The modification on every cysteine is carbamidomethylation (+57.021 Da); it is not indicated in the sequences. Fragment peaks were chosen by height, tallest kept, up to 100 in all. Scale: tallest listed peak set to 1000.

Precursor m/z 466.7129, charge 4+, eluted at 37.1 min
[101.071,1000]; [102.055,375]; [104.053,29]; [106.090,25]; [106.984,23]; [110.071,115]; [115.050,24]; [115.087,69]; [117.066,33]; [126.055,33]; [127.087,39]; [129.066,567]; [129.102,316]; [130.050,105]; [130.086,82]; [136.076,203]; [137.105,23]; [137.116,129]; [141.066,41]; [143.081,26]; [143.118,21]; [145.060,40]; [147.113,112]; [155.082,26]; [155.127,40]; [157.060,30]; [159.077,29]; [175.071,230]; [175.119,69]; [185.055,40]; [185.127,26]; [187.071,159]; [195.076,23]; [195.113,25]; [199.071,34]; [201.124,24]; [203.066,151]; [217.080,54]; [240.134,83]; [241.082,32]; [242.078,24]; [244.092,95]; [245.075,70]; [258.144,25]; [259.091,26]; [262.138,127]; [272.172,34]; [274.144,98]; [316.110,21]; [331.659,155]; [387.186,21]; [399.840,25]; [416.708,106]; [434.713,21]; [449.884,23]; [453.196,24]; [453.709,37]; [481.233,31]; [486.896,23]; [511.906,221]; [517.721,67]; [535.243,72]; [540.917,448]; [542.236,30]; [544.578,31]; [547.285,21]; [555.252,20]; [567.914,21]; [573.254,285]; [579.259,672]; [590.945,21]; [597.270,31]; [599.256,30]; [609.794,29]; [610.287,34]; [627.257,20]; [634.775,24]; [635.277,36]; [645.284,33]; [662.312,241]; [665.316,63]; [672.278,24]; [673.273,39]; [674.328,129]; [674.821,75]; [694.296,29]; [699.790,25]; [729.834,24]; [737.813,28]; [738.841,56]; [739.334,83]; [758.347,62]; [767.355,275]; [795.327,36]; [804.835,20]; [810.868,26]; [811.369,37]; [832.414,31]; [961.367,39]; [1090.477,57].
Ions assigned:
101.071 a2
102.055 imm(E)
117.066 int. SG-CO
129.066 b2
129.102 y1-H2O
130.086 y1-NH3
145.060 int. SG
147.113 y1
159.077 int. AD-CO
175.071 int. DS-CO
185.055 int. DS-H2O
187.071 int. AD
203.066 int. DS
217.080 int. ED-CO
240.134 int. EK-H2O
241.082 int. EE-H2O
244.092 b3
245.075 int. ED
258.144 int. EK
259.091 int. EE
262.138 y2
274.144 y4^2
331.659 y5^2
387.186 int. EEK
416.708 y7^2
449.884 y11^3
481.233 y8^2
511.906 y13^3
540.917 y14^3
547.285 y4
579.259 y15^3
609.794 y10^2
645.284 y5-NH3
662.312 y5
665.316 y11-H2O^2
674.328 y11^2
729.834 y12-H2O^2
738.841 y12^2
758.347 y13-H2O^2
767.355 y13^2
810.868 y14^2
811.369 y14^2 isotope
832.414 y7
ID: GADSGEEKEEGIN[Deamidated]REDK, probability 99%
Mods: deamidation on N13
Formula: C73H118N22O35
Bonds covered: 12 of 16
Species: Homo sapiens
Precursor neutral mass: 1862.822 Da
Order taken from the database: G1-A2, K8-E9, G11-I12, R14-E15

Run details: Material from Homo sapiens was analysed. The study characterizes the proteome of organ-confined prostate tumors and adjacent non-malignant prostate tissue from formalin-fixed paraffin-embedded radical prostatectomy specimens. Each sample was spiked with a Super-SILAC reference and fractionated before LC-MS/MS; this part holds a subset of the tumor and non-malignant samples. Recorded for this sample: material: prostate tissue (FFPE radical prostatectomy); extract: whole cell protein extract, SAX fractionated; method: Super-SILAC spike-in reference, Q Exactive. The digestion used trypsin. Spectra were acquired by HCD fragmentation.